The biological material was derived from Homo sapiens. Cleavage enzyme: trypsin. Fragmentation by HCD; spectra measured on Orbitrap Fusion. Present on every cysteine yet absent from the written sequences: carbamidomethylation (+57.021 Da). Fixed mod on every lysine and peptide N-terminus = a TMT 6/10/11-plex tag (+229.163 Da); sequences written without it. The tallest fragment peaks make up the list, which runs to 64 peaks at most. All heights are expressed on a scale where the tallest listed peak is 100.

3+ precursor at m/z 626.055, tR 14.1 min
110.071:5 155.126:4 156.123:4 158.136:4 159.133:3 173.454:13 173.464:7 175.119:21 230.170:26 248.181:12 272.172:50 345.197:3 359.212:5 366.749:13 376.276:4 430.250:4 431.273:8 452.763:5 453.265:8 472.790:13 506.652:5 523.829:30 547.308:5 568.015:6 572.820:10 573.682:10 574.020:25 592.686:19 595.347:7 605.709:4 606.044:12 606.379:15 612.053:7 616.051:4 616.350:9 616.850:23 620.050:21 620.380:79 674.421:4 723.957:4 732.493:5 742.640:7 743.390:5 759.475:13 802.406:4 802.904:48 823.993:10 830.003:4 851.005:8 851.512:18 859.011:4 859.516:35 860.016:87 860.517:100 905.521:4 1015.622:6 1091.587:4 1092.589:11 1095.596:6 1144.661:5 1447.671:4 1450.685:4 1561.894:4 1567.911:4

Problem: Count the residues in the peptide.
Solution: 10 residues in total.

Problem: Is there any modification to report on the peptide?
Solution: No, none.

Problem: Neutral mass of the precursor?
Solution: The m/z less the proton mass (1.00728), all multiplied by 3, is 1875.143 Da.

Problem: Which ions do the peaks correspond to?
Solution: [(620.380, "precursor-NH3 3+"), (230.170, "tag ion"), (620.050, "precursor-H2O 3+"), (175.119, "y1"), (366.749, "y4 2+"), (759.475, "y9 2+"), (616.350, "b7 2+"), (431.273, "y5 2+"), (1015.622, "b5"), (506.652, "y9 3+"), (359.212, "b1"), (732.493, "y4"), (1144.661, "b6"), (723.957, "y8 2+"), (674.421, "y7 2+"), (430.250, "b2")]

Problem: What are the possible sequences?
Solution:
- EAVKEESIKR (0.99)